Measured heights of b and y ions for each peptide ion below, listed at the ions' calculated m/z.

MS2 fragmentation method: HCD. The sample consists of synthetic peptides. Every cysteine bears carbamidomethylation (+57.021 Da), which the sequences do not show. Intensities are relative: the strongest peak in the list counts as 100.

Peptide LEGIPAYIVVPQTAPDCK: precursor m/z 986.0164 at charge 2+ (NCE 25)
243.134, 16 = b2 | 300.155, 42 = b3 | 307.143, 11 = y2 | 413.239, 21 = b4 | 519.223, 24 = y4 |
581.329, 5 = b6 | 590.260, 6 = y5 | 691.308, 3 = y6 | 744.393, 15 = b7 | 779.900, 65 = y14²⁺ |
836.442, 2 = y15²⁺ | 857.477, 9 = b8 | 916.419, 100 = y8 | 956.545, 7 = b9 | 1015.488, 32 = y9 |
1055.614, 9 = b10 | 1114.556, 30 = y10 | 1227.640, 19 = y11 | 1390.703, 13 = y12 | 1452.810, 3 = b14 |
1461.741, 2 = y13 | 1558.793, 92 = y14

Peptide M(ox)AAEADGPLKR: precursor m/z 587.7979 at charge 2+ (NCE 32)
175.119, 20 = y1 | 219.080, 61 = b2 | 285.690, 4 = y5²⁺ | 290.117, 35 = b3 | 303.214, 4 = y2 |
343.203, 3 = y6²⁺ | 378.722, 4 = y7²⁺ | 419.159, 12 = b4 | 443.243, 5 = y8²⁺ | 478.762, 19 = y9²⁺ |
490.197, 3 = b5 | 513.351, 8 = y4 | 514.280, 5 = y10²⁺ | 570.372, 100 = y5 | 605.224, 6 = b6 |
685.399, 36 = y6 | 756.436, 57 = y7 | 885.479, 69 = y8 | 956.516, 68 = y9 | 1027.553, 16 = y10

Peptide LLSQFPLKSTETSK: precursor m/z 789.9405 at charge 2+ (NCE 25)
147.113, 20 = y1 | 227.175, 23 = b2 | 234.145, 17 = y2 | 335.193, 25 = y3 | 442.266, 9 = b4 |
589.334, 13 = b5 | 633.340, 13 = y11²⁺ | 652.315, 22 = y6 | 676.856, 100 = y12²⁺ | 733.398, 15 = y13²⁺ |
990.547, 87 = y9 | 1137.615, 24 = y10 | 1244.688, 8 = b11 | 1352.706, 21 = y12

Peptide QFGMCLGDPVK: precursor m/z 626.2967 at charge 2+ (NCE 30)
147.113, 30 = y1 | 246.181, 7 = y2 | 276.134, 11 = b2 | 333.156, 7 = b3 | 343.234, 100 = y3 |
394.702, 9 = y7²⁺ | 458.261, 8 = y4 | 464.196, 12 = b4 | 515.282, 53 = y5 | 628.366, 40 = y6 |
788.397, 75 = y7 | 919.438, 12 = y8 | 976.459, 79 = y9 | 1123.527, 9 = y10

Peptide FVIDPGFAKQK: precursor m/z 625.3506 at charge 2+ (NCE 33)
147.113, 3 = y1 | 247.144, 50 = b2 | 275.171, 3 = y2 | 339.700, 1 = y6²⁺ | 360.228, 2 = b3 |
388.227, 35 = y7²⁺ | 403.266, 9 = y3 | 445.740, 4 = y8²⁺ | 474.303, 8 = y4 | 475.255, 5 = b4 |
502.282, 5 = y9²⁺ | 551.816, 1 = y10²⁺ | 621.372, 4 = y5 | 629.329, 7 = b6 | 678.393, 9 = y6 |
775.446, 100 = y7 | 847.435, 1 = b8 | 890.473, 16 = y8 | 1003.557, 17 = y9 | 1102.625, 1 = y10

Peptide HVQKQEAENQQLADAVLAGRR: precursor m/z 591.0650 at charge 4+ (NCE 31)
130.085, 2 = y3³⁺ | 175.119, 11 = y1 | 230.143, 2 = y4²⁺ | 237.135, 47 = b2 | 286.685, 5 = y5²⁺ |
311.177, 12 = b5²⁺ | 336.219, 3 = y6²⁺ | 365.193, 14 = b3 | 371.738, 50 = y7²⁺ | 375.698, 16 = b6²⁺ |
388.242, 5 = y3 | 411.217, 19 = b7²⁺ | 429.251, 11 = y8²⁺ | 433.249, 2 = y12³⁺ | 459.279, 8 = y4 |
464.770, 42 = y9²⁺ | 471.264, 3 = y13³⁺ | 475.738, 28 = b8²⁺ | 493.288, 14 = b4 | 502.255, 2 = b13³⁺ |
521.312, 82 = y10²⁺ | 532.760, 20 = b9²⁺ | 572.363, 7 = y5 | 585.341, 100 = y11²⁺ | 596.789, 19 = b10²⁺ |
597.299, 12 = b16³⁺ | 621.347, 6 = b5 | 649.370, 54 = y12²⁺ | 660.818, 16 = b11²⁺ | 666.356, 17 = y18³⁺ |
706.392, 74 = y13²⁺ | 709.042, 21 = y19³⁺ | 742.065, 21 = y20³⁺ | 750.389, 7 = b6 | 770.913, 46 = y14²⁺ |
806.432, 33 = y15²⁺ | 810.392, 9 = b14²⁺ | 821.426, 3 = b7 | 845.911, 5 = b15²⁺ | 870.953, 22 = y16²⁺ |
895.445, 3 = b16²⁺ | 934.982, 10 = y17²⁺ | 950.469, 9 = b8 | 1064.512, 4 = b9

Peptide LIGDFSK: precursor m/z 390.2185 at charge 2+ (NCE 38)
147.113, 47 = y1 | 227.175, 6 = b2 | 234.145, 100 = y2 | 381.213, 55 = y3 | 496.240, 8 = y4 |
553.262, 65 = y5 | 666.346, 16 = y6

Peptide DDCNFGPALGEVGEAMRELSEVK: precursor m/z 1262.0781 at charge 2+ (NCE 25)
147.113, 2 = y1 | 246.181, 16 = y2 | 375.224, 3 = y3 | 462.256, 10 = y4 | 575.340, 4 = y5 |
652.203, 6 = b5 | 709.225, 4 = b6 | 860.484, 3 = y7 | 877.315, 4 = b8 | 907.969, 12 = y17²⁺ |
936.480, 15 = y18²⁺ | 990.399, 5 = b9 | 1010.014, 9 = y19²⁺ | 1031.454, 3 = b19²⁺ | 1062.561, 5 = y9 |
1067.036, 3 = y20²⁺ | 1074.970, 3 = b20²⁺ | 1139.491, 16 = b21²⁺ | 1147.051, 100 = y21²⁺ | 1176.463, 4 = b11 |
1189.025, 27 = b22²⁺ | 1204.565, 51 = y22²⁺ | 1248.625, 5 = y11 | 1275.531, 4 = b12 | 1347.694, 4 = y12

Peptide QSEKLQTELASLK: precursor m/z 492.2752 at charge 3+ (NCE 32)
147.113, 69 = y1 | 216.098, 5 = b2 | 260.197, 35 = y2 | 266.179, 5 = y5²⁺ | 345.140, 3 = b3 |
347.229, 48 = y3 | 418.266, 78 = y4 | 529.280, 4 = b9²⁺ | 531.350, 100 = y5 | 565.843, 17 = y10²⁺ |
586.320, 28 = b5 | 630.364, 8 = y11²⁺ | 660.393, 49 = y6 | 664.856, 4 = b12²⁺ | 673.880, 23 = y12²⁺ |
761.440, 74 = y7 | 889.499, 22 = y8 | 1002.583, 22 = y9